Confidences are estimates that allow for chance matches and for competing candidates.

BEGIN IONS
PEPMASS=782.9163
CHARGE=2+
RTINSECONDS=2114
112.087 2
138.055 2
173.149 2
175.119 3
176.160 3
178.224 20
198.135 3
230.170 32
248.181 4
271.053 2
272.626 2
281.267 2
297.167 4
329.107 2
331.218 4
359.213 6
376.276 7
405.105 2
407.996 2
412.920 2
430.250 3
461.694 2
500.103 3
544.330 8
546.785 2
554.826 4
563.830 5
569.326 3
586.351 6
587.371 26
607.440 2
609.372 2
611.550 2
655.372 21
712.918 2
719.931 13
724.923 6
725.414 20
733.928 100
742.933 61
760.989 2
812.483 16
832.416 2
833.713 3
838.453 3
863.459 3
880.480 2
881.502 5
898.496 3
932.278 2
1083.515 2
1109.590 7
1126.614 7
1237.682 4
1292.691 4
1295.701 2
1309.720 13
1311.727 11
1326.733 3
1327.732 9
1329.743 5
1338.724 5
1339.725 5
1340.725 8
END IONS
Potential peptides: {"(+229.16)-EARS(+79.97)PQPNK(+229.16)": "99%"}
Modifications: a TMT 6/10/11-plex tag on the N-terminus, phosphorylation on S4 and a TMT 6/10/11-plex tag on K9 | Molecular formula: C58[13C]8H112N17[15N]2O22P | Calculated mass: 1563.8176 Da | Bonds covered: 6 of 8 | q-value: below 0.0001 | Protein match: Serine/arginine repetitive matrix protein 1 (Srrm1, Q52KI8) | Location: 691-699 | Precursor neutral mass: 1563.818 Da | Order not fixed by the main ion series: P5-Q6, P7-N8
Labelled peaks:
376.28: y_1
587.37: y_3
812.48: y_5
359.21: b_1
430.25: b_2
586.35: b_3
881.50: y_6-98
554.83: y_8-98^2+
569.33: b_3-17
655.37: b_4-98
880.48: b_6-98
331.22: a_1
733.93: precursor-98^2+
112.09: immonium R-17
230.17: cleaved tag

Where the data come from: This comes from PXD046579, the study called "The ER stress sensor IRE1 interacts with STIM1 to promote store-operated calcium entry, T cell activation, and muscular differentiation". The sample comes from Mus musculus. Phosphoproteomic comparison of IRE1 knockout mouse embryonic fibroblasts with knockout cells re-expressing HA-tagged IRE1, grown in 25 mM glucose medium. Biological replicates of both genotypes were TMT-labelled, pooled and analysed in a single multiplexed run after phosphopeptide enrichment. Experimental condition: strain: mouse embryonic fibroblasts; material: cells; medium: 25 mM glucose medium; extract: Fe-NTA phosphopeptide enrichment; mixed genotypes: IRE1 knockout and IRE1 knockout with IRE1-HA re-expression. Digestion enzyme: trypsin. MS/MS on Orbitrap Fusion Lumos, fragmentation by HCD.